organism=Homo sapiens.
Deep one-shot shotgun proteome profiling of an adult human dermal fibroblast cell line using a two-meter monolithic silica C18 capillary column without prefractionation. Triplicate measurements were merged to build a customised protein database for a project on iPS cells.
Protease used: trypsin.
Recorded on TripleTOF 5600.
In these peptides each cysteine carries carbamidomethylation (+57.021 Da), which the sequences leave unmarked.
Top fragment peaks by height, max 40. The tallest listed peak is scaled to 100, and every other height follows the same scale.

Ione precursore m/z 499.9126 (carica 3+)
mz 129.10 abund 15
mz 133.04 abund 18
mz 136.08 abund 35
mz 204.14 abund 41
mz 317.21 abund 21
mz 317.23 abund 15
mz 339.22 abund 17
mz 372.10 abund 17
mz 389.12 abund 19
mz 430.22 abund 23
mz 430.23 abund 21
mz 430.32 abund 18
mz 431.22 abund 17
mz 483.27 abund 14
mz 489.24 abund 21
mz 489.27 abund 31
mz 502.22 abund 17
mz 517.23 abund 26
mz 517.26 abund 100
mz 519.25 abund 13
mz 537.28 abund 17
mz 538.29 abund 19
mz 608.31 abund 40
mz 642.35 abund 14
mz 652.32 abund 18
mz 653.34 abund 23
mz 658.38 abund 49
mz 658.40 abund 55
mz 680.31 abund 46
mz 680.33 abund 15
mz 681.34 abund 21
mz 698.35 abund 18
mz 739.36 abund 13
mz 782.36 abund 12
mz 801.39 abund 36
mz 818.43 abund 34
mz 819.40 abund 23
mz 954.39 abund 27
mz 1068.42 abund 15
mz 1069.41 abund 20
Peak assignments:
b4	517.26
y6	658.40
b5	680.31
y2	204.14
y7-NH3	801.39
imm Y	136.08
y7	818.43
b7	954.39
b3	430.22
y3	317.21
imm C(cam)	133.04
a5	652.32
b8	1068.42
Putative peptide: RICSYCNNILGK (prob. 99%)
Modified residues: only the fixed ones
Calculated monoisotopic mass: 1496.7228 Da
Share of listed intensity explained: 46%
Bonds covered: 8 of 11
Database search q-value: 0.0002
Organism: Homo sapiens
Observed mass: 1496.716 Da
Order not fixed by the main ion series: R1-C3, G11-K12